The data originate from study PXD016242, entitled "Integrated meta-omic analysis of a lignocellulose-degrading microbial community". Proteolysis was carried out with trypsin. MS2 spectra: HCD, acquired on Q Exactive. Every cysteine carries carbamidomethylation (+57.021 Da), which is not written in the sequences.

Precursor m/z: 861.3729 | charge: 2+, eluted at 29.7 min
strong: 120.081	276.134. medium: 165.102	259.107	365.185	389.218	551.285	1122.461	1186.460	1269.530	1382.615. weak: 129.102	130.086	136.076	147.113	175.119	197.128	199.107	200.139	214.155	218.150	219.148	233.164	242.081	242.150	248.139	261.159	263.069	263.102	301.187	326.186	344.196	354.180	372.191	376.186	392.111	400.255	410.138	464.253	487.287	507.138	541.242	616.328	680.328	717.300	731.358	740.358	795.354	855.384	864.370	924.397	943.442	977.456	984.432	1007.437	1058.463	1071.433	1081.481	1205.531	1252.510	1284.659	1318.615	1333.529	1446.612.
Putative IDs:
1) FQLFDM(+15.99)EDESVM(+15.99)AK, very high, 99%
Monoisotopic mass: 1720.7324 Da
Error: -0.7 ppm
Share of listed intensity explained: 77%
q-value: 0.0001
From protein: Acetate kinase (ackA, B5Y7W0)
Protein's organism: Coprothermobacter proteolyticus
Measured neutral mass: 1720.731 Da
Order not fixed by the main ion series: F1-Q2
Assigned peaks:
mz,ion
120.081,immonium F
129.102,y1-18
130.086,y1-17
147.113,y1
200.139,y2-18
214.155,internal QL-28
218.150,y2
233.164,internal LF-28
242.150,internal QL
248.139,a2
259.107,b2-17
261.159,internal LF
263.069,internal DM(+15.99)
263.102,internal FD
276.134,b2
301.187,y3-64
365.185,y3
372.191,b3-17
376.186,internal LFD
389.218,b3
392.111,internal DM(+15.99)E
400.255,y4-64
410.138,internal FDM(+15.99)
464.253,y4
487.287,y5-64
507.138,internal DM(+15.99)ED
551.285,y5
616.328,y6-64
680.328,y6
731.358,y7-64
795.354,y7
924.397,y8
1007.437,y9-64
1071.433,y9
1122.461,y10-64
1186.460,y10
1269.530,y11-64
1333.529,y11
1382.615,y12-64
1446.612,y12